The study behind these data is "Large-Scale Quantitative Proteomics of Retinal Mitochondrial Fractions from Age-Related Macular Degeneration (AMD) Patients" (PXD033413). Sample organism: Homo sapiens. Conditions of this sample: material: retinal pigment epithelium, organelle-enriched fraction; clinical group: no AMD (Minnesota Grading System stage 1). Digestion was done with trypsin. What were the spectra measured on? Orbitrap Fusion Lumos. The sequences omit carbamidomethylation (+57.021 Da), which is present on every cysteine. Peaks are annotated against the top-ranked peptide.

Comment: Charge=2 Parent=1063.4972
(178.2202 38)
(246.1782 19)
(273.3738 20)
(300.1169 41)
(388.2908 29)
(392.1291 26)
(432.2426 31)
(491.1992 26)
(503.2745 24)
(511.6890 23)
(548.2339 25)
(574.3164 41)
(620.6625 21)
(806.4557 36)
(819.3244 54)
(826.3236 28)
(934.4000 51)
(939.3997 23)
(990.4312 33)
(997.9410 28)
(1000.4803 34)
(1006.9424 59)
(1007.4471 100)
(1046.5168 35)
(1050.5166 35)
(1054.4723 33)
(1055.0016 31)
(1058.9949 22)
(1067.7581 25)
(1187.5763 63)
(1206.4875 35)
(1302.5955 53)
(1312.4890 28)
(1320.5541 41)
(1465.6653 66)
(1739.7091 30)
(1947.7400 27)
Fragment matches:
y_3 +KLK	388.29
y_7	806.46
y_9 +ED	1050.52
y_10 +H	1187.58
y_11 +D	1302.60
y_12 +Y	1465.67
y_17++	1006.94
b_8	939.40
b_11 +HED	1320.55
b_17++	990.43
y_17-H2O++	997.94
parent-H2O++	1054.47
internal PSD	300.12
y_17++ 13C	1007.45
Peptide: IPSDTFYDHEDTTTDKLK
Conf.: 90%
Alternative assignments: none in contention
Modified residues: none | Share of listed intensity explained: 48% | Bond coverage: 8 of 17 | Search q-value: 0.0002 | Organism: Homo sapiens | Order not fixed by the main ion series: P2-F6, E10-D11, T12-D15, K16-L17